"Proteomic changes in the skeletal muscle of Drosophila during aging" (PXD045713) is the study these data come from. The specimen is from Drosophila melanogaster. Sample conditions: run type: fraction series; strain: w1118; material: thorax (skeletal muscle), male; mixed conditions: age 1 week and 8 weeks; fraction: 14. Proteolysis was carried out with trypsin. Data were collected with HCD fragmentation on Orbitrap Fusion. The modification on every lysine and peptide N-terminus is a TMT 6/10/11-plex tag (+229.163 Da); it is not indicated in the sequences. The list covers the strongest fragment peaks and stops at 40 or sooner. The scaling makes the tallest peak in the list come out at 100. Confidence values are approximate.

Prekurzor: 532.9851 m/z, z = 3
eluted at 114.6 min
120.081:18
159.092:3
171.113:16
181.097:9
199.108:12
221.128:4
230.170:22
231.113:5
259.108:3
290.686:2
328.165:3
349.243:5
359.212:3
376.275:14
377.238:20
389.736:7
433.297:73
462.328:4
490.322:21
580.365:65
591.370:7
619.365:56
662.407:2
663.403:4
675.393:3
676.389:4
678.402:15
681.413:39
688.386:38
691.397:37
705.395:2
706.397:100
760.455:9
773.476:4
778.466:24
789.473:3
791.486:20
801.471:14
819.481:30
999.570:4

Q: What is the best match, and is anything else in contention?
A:
1. FLESLPTFGK [confident]

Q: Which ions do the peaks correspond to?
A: 120.081 = F immonium, 171.113 = PT-CO internal, 181.097 = PT-H2O internal, 199.108 = PT internal, 230.170 = tag ion, 290.686 = y3^2, 349.243 = a1, 376.275 = y1, 377.238 = b1, 389.736 = y5^2, 433.297 = y2, 462.328 = a2, 490.322 = b2, 580.365 = y3, 591.370 = a3, 619.365 = b3, 663.403 = y4-H2O, 678.402 = a4, 681.413 = y4, 688.386 = b4-H2O, 706.397 = b4, 760.455 = y5-H2O, 778.466 = y5, 791.486 = a5, 801.471 = b5-H2O, 819.481 = b5, 999.570 = b7-H2O

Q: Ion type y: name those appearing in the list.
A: y1, y2, y3, y4 and y5.

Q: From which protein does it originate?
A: Presequence protease, mitochondrial (CG3107, Q9V9E3), residues 823 to 832.

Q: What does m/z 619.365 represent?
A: The signal at m/z 619.365 is annotated b3: the first 3 residues (FLE), charge 1+.